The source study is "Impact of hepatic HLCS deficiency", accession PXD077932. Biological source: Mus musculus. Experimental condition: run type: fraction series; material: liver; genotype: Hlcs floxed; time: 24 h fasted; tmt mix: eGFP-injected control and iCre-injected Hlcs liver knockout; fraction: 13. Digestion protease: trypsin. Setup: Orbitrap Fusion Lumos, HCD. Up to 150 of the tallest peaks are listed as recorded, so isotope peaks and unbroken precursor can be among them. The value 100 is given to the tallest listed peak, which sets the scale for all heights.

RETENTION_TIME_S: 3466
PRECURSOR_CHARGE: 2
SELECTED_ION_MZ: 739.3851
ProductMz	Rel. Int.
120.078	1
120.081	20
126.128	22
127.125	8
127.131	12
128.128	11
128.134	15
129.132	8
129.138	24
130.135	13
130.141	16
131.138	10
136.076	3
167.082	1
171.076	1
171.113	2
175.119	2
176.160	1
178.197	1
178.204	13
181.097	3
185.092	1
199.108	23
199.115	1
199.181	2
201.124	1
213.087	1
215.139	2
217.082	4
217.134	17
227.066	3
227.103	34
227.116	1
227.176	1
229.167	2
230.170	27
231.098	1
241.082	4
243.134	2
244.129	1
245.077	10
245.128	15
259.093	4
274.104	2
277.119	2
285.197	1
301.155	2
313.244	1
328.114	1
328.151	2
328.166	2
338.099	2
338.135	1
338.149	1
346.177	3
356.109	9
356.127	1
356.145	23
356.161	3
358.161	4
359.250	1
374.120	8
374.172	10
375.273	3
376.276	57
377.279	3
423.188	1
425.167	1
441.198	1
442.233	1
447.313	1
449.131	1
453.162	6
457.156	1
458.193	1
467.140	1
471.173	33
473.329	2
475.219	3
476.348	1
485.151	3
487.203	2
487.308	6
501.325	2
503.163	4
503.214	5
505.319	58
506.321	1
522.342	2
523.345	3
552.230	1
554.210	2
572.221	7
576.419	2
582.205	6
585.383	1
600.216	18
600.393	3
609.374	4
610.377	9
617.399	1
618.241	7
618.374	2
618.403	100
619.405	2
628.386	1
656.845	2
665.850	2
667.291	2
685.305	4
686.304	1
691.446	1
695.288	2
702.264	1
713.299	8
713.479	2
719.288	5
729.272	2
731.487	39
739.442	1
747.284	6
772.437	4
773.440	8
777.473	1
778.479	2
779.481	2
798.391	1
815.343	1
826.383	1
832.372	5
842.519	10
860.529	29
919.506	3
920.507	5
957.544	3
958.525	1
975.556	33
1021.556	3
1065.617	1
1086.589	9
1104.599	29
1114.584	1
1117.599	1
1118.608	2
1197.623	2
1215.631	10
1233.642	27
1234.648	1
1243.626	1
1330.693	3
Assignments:
376.28 y(1) +K[TMT6plex]
505.32 y(2) +E
618.40 y(3) +L
731.49 y(4) +I
860.53 y(5) +E
975.56 y(6) +D
1104.60 y(7) +E
1233.64 y(8) +E
1330.69 y(9) +P
665.85 y(9)++
245.13 b(2) +FP
374.17 b(3) +E
503.21 b(4) +E
618.24 b(5) +D
747.28 b(6) +E
359.25 y(1)-NH3
487.31 y(2)-H2O
600.39 y(3)-H2O
713.48 y(4)-H2O
842.52 y(5)-H2O
957.54 y(6)-H2O
958.53 y(6)-NH3
1086.59 y(7)-H2O
1215.63 y(8)-H2O
656.85 y(9)-H2O++
227.12 b(2)-H2O
356.16 b(3)-H2O
729.27 b(6)-H2O
217.13 a(2)
346.18 a(3)
475.22 a(4)
719.29 a(6)
199.11 internal-PE-CO
199.18 internal-IL-CO
215.14 internal-EI-CO
217.08 internal-ED-CO
227.07 internal-ED-H2O
227.10 internal-PE
227.18 internal-IL
231.10 internal-EE-CO
241.08 internal-EE-H2O
243.13 internal-EI
245.08 internal-ED
259.09 internal-EE
338.14 internal-PEE-H2O
356.11 internal-EED-H2O
356.15 internal-PEE
358.16 internal-DEI
374.12 internal-EED
471.17 internal-PEED
487.20 internal-EDEI
503.16 internal-EEDE
600.22 internal-PEEDE
713.30 internal-PEEDEI
120.08 F immonium
230.17 tag ion
126.13 tag reporter
127.13 tag reporter
127.13 tag reporter
128.13 tag reporter
128.13 tag reporter
129.13 tag reporter
129.14 tag reporter
130.14 tag reporter
130.14 tag reporter
131.14 tag reporter
377.28 y(1) M+1
506.32 y(2) M+1
619.41 y(3) M+1
1234.65 y(8) M+1
Proposed peptide: FPEEDEILEK[TMT6plex] (prob. 99%)
Modified residues: a TMT 6/10/11-plex tag on K10
Formula: C64[13C]4H105N12[15N]O23
Calculated mass: 1476.7551 Da
Error: +0.4 ppm
Matched intensity: 83%
Bonds covered: 9 of 9